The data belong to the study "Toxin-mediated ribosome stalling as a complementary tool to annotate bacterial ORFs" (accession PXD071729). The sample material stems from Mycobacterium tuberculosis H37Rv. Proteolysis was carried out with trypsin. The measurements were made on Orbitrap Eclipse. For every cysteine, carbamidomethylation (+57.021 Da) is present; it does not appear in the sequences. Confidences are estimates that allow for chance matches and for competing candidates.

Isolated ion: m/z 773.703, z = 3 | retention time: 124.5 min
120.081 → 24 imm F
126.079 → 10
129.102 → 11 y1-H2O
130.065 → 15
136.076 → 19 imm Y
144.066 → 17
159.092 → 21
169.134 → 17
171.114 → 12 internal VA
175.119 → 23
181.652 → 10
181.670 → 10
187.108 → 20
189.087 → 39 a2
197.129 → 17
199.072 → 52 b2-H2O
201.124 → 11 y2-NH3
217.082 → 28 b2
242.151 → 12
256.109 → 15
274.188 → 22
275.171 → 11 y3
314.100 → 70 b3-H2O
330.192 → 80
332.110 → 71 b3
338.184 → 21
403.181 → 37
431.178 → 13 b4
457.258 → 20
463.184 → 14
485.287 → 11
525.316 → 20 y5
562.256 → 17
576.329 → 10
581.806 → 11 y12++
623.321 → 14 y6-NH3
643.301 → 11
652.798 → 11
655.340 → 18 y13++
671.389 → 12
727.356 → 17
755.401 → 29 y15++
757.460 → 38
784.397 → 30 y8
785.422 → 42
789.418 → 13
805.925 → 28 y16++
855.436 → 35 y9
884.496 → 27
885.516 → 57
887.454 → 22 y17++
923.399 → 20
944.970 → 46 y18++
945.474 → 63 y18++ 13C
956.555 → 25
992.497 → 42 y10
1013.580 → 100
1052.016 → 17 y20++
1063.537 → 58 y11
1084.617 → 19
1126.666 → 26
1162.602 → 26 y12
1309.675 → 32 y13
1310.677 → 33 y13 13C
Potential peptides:
- DTDVDYTTVFVAHAGSDLHGAK, probability 99%
Modifications: none
Elemental formula: C101H151N27O36
Monoisotopic mass: 2318.0815 Da
Share of listed intensity explained: 51%
Bond coverage: 14 of 21
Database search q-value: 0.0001
Precursor neutral mass: 2318.087 Da
Another precursor seems to contribute: WSFIGAGAPTALTVR, charge 2, m/z 773.92; its peaks: 175.119 (y1) | 274.188 (y2) | 757.460 (y7) | 885.516 (y9) | 956.555 (y10) | 1013.580 (y11) | 1126.666 (y12)